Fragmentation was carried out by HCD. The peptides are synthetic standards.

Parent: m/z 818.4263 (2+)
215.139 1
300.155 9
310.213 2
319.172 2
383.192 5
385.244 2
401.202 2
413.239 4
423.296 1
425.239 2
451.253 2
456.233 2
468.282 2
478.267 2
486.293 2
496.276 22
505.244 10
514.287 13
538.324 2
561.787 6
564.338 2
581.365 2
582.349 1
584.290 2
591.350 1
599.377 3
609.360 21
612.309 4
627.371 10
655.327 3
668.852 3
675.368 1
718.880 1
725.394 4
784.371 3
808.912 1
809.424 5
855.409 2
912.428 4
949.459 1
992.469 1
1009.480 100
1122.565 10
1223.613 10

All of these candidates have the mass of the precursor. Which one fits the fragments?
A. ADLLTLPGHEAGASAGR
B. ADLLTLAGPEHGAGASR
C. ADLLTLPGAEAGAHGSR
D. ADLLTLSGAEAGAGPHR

C, sequence ADLLTLPGAEAGAHGSR. Counting the matched b and y ions gives 14 for A, 14 for B, 19 for C and 12 for D.

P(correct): 99%
Peak labels:
| m/z | ion |
|---|---|
| 319.17 | y3 |
| 456.23 | y4 |
| 584.29 | y6 |
| 655.33 | y7 |
| 784.37 | y8 |
| 855.41 | y9 |
| 912.43 | y10 |
| 1009.48 | y11 |
| 505.24 | y11++ |
| 1122.57 | y12 |
| 561.79 | y12++ |
| 1223.61 | y13 |
| 612.31 | y13++ |
| 668.85 | y14++ |
| 725.39 | y15++ |
| 300.16 | b3 |
| 413.24 | b4 |
| 514.29 | b5 |
| 627.37 | b6 |
| 496.28 | b5-H2O |
| 609.36 | b6-H2O |
| 385.24 | a4 |
| 486.29 | a5 |
| 599.38 | a6 |
| 809.42 | p-H2O++ |
| 215.14 | internal LT |